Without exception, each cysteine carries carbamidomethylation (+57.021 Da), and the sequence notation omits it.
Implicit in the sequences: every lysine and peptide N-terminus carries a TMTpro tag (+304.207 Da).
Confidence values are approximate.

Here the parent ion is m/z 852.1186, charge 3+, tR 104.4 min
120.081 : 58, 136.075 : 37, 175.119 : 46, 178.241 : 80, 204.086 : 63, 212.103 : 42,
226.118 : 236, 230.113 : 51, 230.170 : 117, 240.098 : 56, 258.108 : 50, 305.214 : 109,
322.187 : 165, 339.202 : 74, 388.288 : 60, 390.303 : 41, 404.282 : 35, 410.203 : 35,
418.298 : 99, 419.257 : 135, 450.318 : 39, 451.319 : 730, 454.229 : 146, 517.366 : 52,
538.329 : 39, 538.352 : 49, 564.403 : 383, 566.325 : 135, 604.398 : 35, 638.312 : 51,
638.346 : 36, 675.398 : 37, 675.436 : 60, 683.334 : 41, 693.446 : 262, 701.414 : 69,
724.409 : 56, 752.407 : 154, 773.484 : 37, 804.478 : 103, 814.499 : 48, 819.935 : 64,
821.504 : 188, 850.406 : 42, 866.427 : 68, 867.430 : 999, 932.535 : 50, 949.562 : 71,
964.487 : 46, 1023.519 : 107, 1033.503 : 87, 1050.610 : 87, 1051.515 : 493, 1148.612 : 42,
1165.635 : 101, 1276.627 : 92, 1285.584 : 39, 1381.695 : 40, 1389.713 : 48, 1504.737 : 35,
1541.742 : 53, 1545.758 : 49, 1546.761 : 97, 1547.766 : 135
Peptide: NFWDPSPQLDTQQEIK 0.99
Modifications: only the fixed ones; Formula: C103[13C]14H178N24[15N]4O35; Calculated mass: 2553.3360 Da; Precursor mass error: -0.8 ppm; Matched intensity: 76%; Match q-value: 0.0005; From protein: WD repeat-containing protein 41 (WDR41, Q9HAD4); Order not shown by the fragments: P7-Q8
Assigned peaks:
451.32: y1
564.40: y2
693.45: y3
821.50: y4
949.56: y5
1050.61: y6
1165.64: y7
419.26: b1
566.33: b2
752.41: b3
867.43: b4
964.49: b5
1051.52: b6
1276.63: b8
1389.71: b9
1504.74: b10
675.44: y3-H2O
804.48: y4-NH3
932.54: y5-NH3
1148.61: y7-NH3
850.41: b4-NH3
1033.50: b6-H2O
538.33: a2
724.41: a3
1023.52: a6
212.10: int. TQ-H2O
226.12: int. PQ
230.11: int. TQ
240.10: int. QE-H2O
258.11: int. QE
339.20: int. PQL
410.20: int. PSPQ
454.23: int. PQLD
638.31: int. PSPQLD
683.33: int. PQLDTQ
120.08: imm F
305.21: intact tag

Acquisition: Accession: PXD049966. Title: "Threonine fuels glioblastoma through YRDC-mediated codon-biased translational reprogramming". The sample derives from Homo sapiens. The study asks how threonine and the tRNA t6A-modifying enzyme YRDC support elevated translation in glioblastoma stem cells. Proteomes of patient-derived glioblastoma stem cells grown in control or threonine-altered medium were compared using multiplexed TMTpro labelling. Experimental condition: strain: GSC456; material: glioblastoma stem cells; health: glioblastoma; fraction: 04. Protease used: trypsin. Recorded with HCD fragmentation (instrument: Orbitrap Fusion Lumos).